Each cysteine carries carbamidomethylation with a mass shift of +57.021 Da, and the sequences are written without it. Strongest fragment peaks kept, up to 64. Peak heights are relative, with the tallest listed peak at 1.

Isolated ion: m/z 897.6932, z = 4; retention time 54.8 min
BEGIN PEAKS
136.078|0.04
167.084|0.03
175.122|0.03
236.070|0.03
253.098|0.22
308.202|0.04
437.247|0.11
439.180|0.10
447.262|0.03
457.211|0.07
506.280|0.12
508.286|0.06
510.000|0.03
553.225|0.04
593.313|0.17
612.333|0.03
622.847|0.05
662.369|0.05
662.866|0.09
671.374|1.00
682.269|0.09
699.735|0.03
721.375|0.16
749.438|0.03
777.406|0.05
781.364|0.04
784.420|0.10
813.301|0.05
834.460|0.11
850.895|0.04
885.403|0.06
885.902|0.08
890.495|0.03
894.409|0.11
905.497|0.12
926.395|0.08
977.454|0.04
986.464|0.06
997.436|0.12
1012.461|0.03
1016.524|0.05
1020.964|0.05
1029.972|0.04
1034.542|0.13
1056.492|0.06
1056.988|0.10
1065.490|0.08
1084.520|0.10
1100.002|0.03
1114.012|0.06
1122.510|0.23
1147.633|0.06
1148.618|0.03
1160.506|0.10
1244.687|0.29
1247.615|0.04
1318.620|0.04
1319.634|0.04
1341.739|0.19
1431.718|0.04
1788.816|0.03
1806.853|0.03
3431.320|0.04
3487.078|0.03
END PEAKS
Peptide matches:
- KLCWM[Oxidation]PWRNKEASSPSSANPPLEALQSPSFR (0.90)
PTMs: oxidation on M5 | Formula: C158H243N45O47S2 | Calculated monoisotopic mass: 3586.7449 Da | Precursor error: -0.3 ppm | Backbone bonds with an ion: 10 of 30 | Source protein: Synaptotagmin-6 (SYT6, Q5T7P8) | Residues: 82-112 | Organism: Homo sapiens | Stretches of unproven order: K1-N19, P28-F30
Marked peaks:
BEGIN PEAKS
136.078|0.04 ?
167.084|0.03 ?
175.122|0.03 y1
236.070|0.03 ?
253.098|0.22 ?
308.202|0.04 internal-PPL
437.247|0.11 internal-PPLE
439.180|0.10 ?
447.262|0.03 ?
457.211|0.07 internal-PSSAN
506.280|0.12 y4
508.286|0.06 internal-PPLEA
510.000|0.03 ?
553.225|0.04 ?
593.313|0.17 y5
612.333|0.03 ?
622.847|0.05 y11 2+
662.369|0.05 y12-H2O 2+
662.866|0.09 y12-NH3 2+
671.374|1.00 y12 2+
682.269|0.09 ?
699.735|0.03 ?
721.375|0.16 y6
749.438|0.03 ?
777.406|0.05 ?
781.364|0.04 ?
784.420|0.10 ?
813.301|0.05 ?
834.460|0.11 y7
850.895|0.04 ?
885.403|0.06 ?
885.902|0.08 ?
890.495|0.03 ?
894.409|0.11 ?
905.497|0.12 y8
926.395|0.08 ?
977.454|0.04 ?
986.464|0.06 ?
997.436|0.12 ?
1012.461|0.03 ?
1016.524|0.05 y9-H2O
1020.964|0.05 ?
1029.972|0.04 ?
1034.542|0.13 y9
1056.492|0.06 ?
1056.988|0.10 ?
1065.490|0.08 ?
1084.520|0.10 ?
1100.002|0.03 ?
1114.012|0.06 ?
1122.510|0.23 ?
1147.633|0.06 y10
1148.618|0.03 ?
1160.506|0.10 ?
1244.687|0.29 y11
1247.615|0.04 ?
1318.620|0.04 ?
1319.634|0.04 ?
1341.739|0.19 y12
1431.718|0.04 ?
1788.816|0.03 ?
1806.853|0.03 ?
3431.320|0.04 ?
3487.078|0.03 ?
END PEAKS

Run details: The sample comes from Homo sapiens. How were the ions fragmented? By HCD.